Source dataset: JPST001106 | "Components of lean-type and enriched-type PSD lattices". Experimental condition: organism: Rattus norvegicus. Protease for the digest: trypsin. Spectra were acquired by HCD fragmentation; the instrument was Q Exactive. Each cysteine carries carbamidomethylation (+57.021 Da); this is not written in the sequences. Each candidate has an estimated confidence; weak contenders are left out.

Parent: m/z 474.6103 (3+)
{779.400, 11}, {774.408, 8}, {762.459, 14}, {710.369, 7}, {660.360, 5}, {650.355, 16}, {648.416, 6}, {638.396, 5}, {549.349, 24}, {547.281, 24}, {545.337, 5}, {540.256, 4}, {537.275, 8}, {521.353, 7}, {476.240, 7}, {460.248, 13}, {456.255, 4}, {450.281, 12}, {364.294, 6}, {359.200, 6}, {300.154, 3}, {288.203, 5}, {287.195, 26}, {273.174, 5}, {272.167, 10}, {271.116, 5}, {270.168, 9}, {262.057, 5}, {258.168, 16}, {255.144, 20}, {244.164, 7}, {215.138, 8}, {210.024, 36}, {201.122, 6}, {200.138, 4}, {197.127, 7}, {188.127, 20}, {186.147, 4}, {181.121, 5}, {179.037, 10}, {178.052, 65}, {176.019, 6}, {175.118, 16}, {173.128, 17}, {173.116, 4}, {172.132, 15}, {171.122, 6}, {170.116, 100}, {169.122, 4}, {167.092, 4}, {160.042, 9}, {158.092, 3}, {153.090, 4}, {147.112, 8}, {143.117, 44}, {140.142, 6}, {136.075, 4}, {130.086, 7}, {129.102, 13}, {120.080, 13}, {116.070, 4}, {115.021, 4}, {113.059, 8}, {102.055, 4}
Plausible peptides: {"RPPVVVNLSTSPR": "near certain, 99%"}
Elemental formula: C62H108N20O18
Calculated monoisotopic mass: 1420.8150 Da
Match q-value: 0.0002
Order taken from the database: R1-V4
Annotation: 158.092 y1-NH3, 175.118 y1, 255.144 y2-NH3, 272.167 y2, 359.200 y3, 450.281 b4, 460.248 y4, 521.353 a5, 547.281 y5, 549.349 b5, 648.416 b6, 660.360 y6, 762.459 b7, 774.408 y7